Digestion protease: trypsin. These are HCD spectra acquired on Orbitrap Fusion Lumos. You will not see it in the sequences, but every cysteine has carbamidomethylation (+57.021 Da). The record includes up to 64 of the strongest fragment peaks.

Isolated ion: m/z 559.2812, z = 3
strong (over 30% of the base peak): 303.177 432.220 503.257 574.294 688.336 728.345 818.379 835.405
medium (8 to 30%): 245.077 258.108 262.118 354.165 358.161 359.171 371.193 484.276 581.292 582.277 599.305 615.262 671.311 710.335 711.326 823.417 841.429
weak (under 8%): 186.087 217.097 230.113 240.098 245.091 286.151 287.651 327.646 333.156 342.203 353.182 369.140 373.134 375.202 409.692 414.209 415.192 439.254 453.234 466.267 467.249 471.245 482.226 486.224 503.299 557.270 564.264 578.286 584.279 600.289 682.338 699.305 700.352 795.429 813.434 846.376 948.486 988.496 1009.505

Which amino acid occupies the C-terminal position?
R, that is, arginine.

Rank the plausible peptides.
{"QELLDEIFNAAEQR": 0.99}

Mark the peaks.
- 186.09: int. NA
- 230.11: a2
- 240.10: b2-H2O
- 245.08: int. DE
- 258.11: b2
- 262.12: int. FN
- 286.15: y2-NH3
- 287.65: y5 2+
- 303.18: y2
- 333.16: int. FNA
- 342.20: int. LLD
- 353.18: b3-H2O
- 354.17: b3-NH3
- 358.16: int. LDE
- 371.19: b3
- 375.20: int. IFN
- 409.69: y7-NH3 2+
- 414.21: y3-H2O
- 415.19: y3-NH3
- 432.22: y3
- 466.27: b4-H2O
- 467.25: b4-NH3
- 471.25: int. ELLD
- 484.28: b4
- 503.26: y4
- 557.27: y5-NH3
- 574.29: y5
- 581.29: b5-H2O
- 582.28: b5-NH3
- 599.31: b5
- 671.31: y6-NH3
- 688.34: y6
- 700.35: a6
- 710.34: b6-H2O
- 728.35: b6
- 813.43: a7
- 818.38: y7-NH3
- 823.42: b7-H2O
- 835.41: y7
- 841.43: b7
- 948.49: y8
- 988.50: b8

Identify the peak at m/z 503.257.
Assignment for m/z 503.257: y4, i.e. the last 4 residues (AEQR), charge 1+.

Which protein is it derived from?
Vacuolar ATP synthase subunit e-like protein (CTHT_0012830, G0S198, Chaetomium thermophilum), residues 92 to 105.